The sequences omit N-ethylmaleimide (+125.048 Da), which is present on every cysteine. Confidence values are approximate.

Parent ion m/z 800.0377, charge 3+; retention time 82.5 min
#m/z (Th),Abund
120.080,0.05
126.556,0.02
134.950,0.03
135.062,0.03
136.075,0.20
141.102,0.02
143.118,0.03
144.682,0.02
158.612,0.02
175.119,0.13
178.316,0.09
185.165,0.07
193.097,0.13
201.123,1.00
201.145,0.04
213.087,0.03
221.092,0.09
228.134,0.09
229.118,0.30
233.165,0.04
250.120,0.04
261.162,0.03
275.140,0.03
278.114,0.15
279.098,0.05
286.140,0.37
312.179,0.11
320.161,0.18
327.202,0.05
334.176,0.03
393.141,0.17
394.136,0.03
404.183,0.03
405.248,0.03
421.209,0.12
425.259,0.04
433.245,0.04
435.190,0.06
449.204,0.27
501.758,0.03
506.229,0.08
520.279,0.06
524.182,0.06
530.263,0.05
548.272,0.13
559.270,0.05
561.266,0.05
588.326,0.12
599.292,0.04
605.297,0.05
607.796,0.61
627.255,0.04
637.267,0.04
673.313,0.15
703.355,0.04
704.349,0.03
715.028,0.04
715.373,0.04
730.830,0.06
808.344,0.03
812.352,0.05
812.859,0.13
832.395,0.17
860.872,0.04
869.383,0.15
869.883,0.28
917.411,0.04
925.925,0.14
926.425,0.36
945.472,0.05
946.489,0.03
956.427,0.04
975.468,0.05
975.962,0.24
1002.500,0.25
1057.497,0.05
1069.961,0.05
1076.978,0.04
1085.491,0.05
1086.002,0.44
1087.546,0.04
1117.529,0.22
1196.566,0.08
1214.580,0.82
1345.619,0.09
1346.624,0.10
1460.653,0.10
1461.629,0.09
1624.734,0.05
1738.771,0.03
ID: DIGYVINYDMPN[+0.9840]GIEDYIHR 99%
Formula: C107H156N26O35S; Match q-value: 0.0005; Observed mass: 2397.091 Da; Order not shown by the fragments: D1-I2
Marked peaks:
* 201.123 = a_2
* 1214.580 = y_10
* 607.796 = y_10²⁺
* 286.140 = b_3
* 229.118 = b_2
* 869.883 = y_14²⁺ isotope
* 449.204 = b_4
* 1002.500 = y_8
* 1117.529 = y_9
* 136.075 = imm Y
* 320.161 = int. GYV
* 832.395 = y_6
* 393.141 = int. NYD
* 278.114 = int. NY
* 869.383 = y_14²⁺
* 673.313 = y_11²⁺
* 925.925 = y_15²⁺
* 548.272 = b_5
* 175.119 = y_1
* 193.097 = int. GY-CO
* 588.326 = y_4
* 421.209 = a_4
* 312.179 = y_2
* 1460.653 = y_12
* 1346.624 = y_11 isotope
* 221.092 = int. GY
* 1345.619 = y_11
* 228.134 = int. IN
* 1196.566 = y_10-H2O
* 524.182 = int. NYDM
* 730.830 = y_12²⁺
* 520.279 = a_5
* 812.352 = y_13²⁺
* 327.202 = int. VIN
* 945.472 = y_7
* 1085.491 = y_18²⁺
* 530.263 = b_5-H2O
* 559.270 = y_9²⁺
* 279.098 = int. YD
* 975.468 = y_16²⁺
* 425.259 = y_3
* 703.355 = y_5
* 250.120 = int. NY-CO
* 1076.978 = y_18-NH3²⁺
* 917.411 = y_15-NH3²⁺
* 433.245 = int. IGYV
* 860.872 = y_14-NH3²⁺
* 213.087 = int. PN[+0.9840]
* 501.758 = y_8²⁺
* 334.176 = int. IGY

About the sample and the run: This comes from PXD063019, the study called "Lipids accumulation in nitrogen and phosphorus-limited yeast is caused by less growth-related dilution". Species in the dataset: Yarrowia lipolytica and Rhodotorula toruloides. Recorded for this sample: strain: IFO0880; material: cells; method: label-free data-dependent acquisition, Orbitrap Fusion Lumos. For digestion, trypsin was used. Fragmentation = HCD.